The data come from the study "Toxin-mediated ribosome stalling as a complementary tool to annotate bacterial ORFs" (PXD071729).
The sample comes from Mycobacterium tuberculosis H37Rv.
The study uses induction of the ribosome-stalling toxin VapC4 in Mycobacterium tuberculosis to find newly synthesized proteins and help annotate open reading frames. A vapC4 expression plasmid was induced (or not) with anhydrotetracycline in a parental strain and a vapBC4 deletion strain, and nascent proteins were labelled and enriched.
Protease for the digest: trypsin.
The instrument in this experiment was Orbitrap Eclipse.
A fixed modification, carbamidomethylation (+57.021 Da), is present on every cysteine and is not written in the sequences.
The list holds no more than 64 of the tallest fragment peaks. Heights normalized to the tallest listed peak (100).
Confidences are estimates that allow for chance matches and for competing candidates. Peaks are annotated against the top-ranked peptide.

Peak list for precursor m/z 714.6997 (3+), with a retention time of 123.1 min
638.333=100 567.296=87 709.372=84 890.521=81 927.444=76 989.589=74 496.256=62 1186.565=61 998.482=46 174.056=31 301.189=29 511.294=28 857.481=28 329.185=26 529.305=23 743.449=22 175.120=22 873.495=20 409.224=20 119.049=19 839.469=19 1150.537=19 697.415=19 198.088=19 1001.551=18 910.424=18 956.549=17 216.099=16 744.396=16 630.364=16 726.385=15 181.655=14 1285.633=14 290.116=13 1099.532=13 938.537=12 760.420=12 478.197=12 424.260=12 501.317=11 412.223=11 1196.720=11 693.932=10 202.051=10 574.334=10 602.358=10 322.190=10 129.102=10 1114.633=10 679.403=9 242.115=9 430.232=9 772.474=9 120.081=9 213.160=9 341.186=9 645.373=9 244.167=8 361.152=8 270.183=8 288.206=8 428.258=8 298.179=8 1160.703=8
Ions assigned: y6+ (638.333) | y5+ (567.296) | y7+ (709.372) | y8+ (927.444) | y4+ (496.256) | y11+ (1186.565) | y9+ (998.482) | a4+ (301.189) | b6-H2O+ (511.294) | b9+ (857.481) | b4+ (329.185) | b6+ (529.305) | y1+ (175.120) | y3+ (409.224) | b9-H2O+ (839.469) | b3-H2O+ (198.088) | y8-NH3+ (910.424) | b10+ (956.549) | b3+ (216.099) | b8+ (744.396) | b8-H2O+ (726.385) | y12+ (1285.633) | int(AW(+31.99)) (290.116) | y10+ (1099.532) | b10-H2O+ (938.537) | int(STAW(+31.99)) (478.197) | b5-H2O+ (412.223) | y2+ (322.190) | b5+ (430.232) | F immonium (120.081) | int(LV) (213.160) | int(AW(+31.99)A) (361.152) | int(VSQL) (428.258)
Peptide: ASGLTVSQLVSTAW(+31.99)AAASSFR (prob. 0.90)
Mods: dioxidation on W14
Theoretical neutral mass: 2141.0753 Da
Matched intensity: 64%
Bond coverage: 17 of 20
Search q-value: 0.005
Protein match: Catalase-peroxidase (katG, P9WIE5)
Residues: 464-484
Protein's organism: Mycobacterium tuberculosis
Order taken from the database: A1-G3, S7-Q8